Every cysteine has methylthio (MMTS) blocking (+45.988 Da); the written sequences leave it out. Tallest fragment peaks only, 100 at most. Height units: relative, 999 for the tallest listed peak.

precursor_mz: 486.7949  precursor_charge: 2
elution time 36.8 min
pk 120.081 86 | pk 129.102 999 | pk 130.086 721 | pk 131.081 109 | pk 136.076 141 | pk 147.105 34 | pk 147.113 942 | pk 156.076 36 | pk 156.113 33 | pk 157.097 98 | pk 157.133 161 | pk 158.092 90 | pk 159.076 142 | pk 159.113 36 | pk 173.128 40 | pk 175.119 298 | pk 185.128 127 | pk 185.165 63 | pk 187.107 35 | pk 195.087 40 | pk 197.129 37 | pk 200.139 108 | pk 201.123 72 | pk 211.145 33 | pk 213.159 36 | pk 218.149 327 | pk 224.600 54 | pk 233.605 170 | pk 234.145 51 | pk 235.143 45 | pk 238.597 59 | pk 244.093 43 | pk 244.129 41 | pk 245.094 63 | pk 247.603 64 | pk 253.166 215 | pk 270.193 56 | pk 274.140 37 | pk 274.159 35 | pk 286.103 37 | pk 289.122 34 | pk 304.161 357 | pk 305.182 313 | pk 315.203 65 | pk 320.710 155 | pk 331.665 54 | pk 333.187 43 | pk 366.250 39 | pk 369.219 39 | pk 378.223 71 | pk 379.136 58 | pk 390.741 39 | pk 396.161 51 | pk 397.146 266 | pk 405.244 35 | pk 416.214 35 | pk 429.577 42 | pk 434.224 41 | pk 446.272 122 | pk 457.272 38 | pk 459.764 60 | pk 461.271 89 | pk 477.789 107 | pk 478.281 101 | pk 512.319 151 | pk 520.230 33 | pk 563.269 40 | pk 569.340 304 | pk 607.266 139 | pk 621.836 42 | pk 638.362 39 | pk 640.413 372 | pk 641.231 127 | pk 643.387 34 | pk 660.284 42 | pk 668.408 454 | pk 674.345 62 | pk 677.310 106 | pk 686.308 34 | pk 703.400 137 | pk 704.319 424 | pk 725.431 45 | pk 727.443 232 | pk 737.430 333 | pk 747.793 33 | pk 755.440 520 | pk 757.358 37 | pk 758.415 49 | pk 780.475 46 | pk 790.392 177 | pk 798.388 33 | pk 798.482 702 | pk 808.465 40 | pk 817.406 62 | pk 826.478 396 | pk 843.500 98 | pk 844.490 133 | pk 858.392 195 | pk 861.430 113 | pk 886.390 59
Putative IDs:
1. LRLEGVSAK (99%)
Mods: none; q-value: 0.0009; Source protein: SART-1 family protein DOT2 (AXG93_4776s1070, A0A176VUA6); Organism: Marchantia polymorpha; Observed mass: 971.575 Da; Order not shown by the fragments: L1-R2, L3-E4
Assignments: y1-H2O (129.102), y1-NH3 (130.086), y1 (147.113), y2-H2O (200.139), y2-NH3 (201.123), y2 (218.149), int(GVS) (244.129), b2-NH3 (253.166), b2 (270.193), y3 (305.182), b3-NH3 (366.250), b7-H2O++ (369.219), b7++ (378.223), y5 (461.271), precursor-H2O++ (477.789), precursor-NH3++ (478.281), b4 (512.319), b5 (569.340), a6 (640.413), b6 (668.408), y7 (703.400), a7 (727.443), b7-H2O (737.430), b7 (755.440), a8 (798.482), b8-H2O (808.465), b8 (826.478)
Apparently also in the isolation window: LALNEEASK/2 at m/z 487.76, with b2 (185.128), y2 (234.145), y4 (434.224), y5 (563.269), y6 (677.310), y7 (790.392), y8 (861.430)

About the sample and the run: In terms of species, the sample is from Marchantia polymorpha. Digestion protease: trypsin. Fragmentation by HCD; spectra measured on Orbitrap Exploris 480.